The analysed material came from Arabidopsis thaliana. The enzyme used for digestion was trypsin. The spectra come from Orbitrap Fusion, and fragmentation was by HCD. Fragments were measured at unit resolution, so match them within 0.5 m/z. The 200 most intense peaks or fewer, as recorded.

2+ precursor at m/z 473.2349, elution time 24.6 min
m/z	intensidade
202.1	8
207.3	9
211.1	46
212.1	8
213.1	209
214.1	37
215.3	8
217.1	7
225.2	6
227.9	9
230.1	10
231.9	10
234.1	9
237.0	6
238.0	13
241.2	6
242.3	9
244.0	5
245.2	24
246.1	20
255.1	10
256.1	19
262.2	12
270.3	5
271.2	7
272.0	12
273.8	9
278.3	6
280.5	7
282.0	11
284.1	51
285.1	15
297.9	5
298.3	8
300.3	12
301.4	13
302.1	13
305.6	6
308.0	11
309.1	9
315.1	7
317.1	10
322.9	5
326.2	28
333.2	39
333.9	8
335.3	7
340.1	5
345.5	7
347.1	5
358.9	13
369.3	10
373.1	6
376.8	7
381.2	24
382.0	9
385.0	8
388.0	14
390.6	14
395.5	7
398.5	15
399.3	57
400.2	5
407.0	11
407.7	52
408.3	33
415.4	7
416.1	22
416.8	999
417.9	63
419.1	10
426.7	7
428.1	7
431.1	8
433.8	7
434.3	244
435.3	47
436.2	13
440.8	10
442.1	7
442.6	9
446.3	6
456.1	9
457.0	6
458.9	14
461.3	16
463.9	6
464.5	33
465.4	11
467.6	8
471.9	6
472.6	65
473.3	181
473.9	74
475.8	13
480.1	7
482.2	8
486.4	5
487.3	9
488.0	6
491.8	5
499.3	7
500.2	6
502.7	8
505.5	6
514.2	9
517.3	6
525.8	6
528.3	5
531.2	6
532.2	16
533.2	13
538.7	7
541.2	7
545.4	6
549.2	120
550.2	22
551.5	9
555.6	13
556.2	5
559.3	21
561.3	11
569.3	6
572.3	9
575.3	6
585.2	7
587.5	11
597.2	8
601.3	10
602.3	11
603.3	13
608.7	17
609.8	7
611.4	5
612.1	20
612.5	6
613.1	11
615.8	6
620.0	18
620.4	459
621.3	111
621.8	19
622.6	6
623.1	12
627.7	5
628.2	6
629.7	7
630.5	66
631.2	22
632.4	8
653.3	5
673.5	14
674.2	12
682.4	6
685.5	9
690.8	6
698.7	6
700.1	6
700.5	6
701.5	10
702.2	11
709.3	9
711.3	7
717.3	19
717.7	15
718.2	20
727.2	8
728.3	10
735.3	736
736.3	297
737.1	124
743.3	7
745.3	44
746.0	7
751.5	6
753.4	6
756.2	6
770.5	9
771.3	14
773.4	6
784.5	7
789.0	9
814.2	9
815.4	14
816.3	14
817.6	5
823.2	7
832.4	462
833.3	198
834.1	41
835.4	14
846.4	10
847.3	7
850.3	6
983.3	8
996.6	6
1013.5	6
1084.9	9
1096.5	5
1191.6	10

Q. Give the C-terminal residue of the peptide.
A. That is arginine (R).

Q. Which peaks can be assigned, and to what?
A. 333.2 (y_3 +ASR); 434.3 (y_4 +T); 549.2 (y_5 +D); 620.4 (y_6 +A); 735.3 (y_7 +D); 832.4 (y_8 +P); 416.8 (y_8^2); 211.1 (b_2 +IP); 326.2 (b_3 +D); 245.2 (y_2-NH3); 718.2 (y_7-NH3); 407.7 (y_8-H2O^2); 435.3 (y_4 M+1); 550.2 (y_5 M+1); 621.3 (y_6 M+1); 736.3 (y_7 M+1); 833.3 (y_8 M+1)

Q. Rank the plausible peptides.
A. IPDADTASR
Assignment confidence: confident, 99%